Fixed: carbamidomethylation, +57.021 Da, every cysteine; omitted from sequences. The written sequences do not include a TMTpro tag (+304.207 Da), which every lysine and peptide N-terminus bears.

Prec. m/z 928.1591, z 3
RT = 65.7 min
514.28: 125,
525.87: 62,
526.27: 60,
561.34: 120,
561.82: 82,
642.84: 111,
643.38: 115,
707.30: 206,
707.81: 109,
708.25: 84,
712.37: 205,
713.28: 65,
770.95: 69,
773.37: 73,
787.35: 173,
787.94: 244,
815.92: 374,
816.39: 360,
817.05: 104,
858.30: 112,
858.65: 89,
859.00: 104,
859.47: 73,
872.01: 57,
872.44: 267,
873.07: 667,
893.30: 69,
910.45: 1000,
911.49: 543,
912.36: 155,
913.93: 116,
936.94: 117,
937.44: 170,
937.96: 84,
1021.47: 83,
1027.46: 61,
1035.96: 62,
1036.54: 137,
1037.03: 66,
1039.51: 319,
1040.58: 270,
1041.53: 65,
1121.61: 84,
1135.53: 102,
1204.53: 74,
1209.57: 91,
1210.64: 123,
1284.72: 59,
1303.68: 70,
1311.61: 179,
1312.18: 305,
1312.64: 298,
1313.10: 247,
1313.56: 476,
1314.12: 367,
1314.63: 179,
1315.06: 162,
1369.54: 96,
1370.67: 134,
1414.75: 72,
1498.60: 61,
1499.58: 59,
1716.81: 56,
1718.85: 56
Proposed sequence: AKLEAYECGIEPTPTPAGGGR
Estimated confidence: 99%
Modified residues: only the fixed ones | Chemical formula: C109[13C]14H198N28[15N]4O38S | Monoisotopic mass: 2781.4617 Da | Mass error: -2.2 ppm | Share of listed intensity explained: 44% | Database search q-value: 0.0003 | Source protein: NADH-quinone oxidoreductase subunit A (nuoA, A0A291QE64) | Neutral mass: 2781.455 Da
Assignments: 514.28 (y6), 712.37 (y8), 910.45 (y10), 1039.51 (y11), 1209.57 (y13), 1369.54 (y14), 1498.60 (y15), 1204.53 (y20^2), 525.87 (b4^2), 1121.61 (b5), 561.34 (b5^2), 1284.72 (b6), 643.38 (b6^2), 707.30 (b7^2), 787.35 (b8^2), 815.92 (b9^2), 872.44 (b10^2), 937.44 (b11^2), 1036.54 (b13^2), 1021.47 (y11-H2O), 1135.53 (b15^2 or y12-NH3), 1210.64 (b17-NH3^2 or b17-H2O^2), 713.28 (y8 13C), 911.49 (y10 13C), 1499.58 (y15 13C)

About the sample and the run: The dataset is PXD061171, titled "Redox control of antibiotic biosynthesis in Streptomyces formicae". Species of origin: Streptomyces formicae. Experimental condition: material: whole-cell biomass; medium: SFM agar; time: 5 days growth. Cleavage enzyme: trypsin. Spectra from Orbitrap Eclipse, fragmentation method CID. Fragment m/z values are accurate only to about 0.5.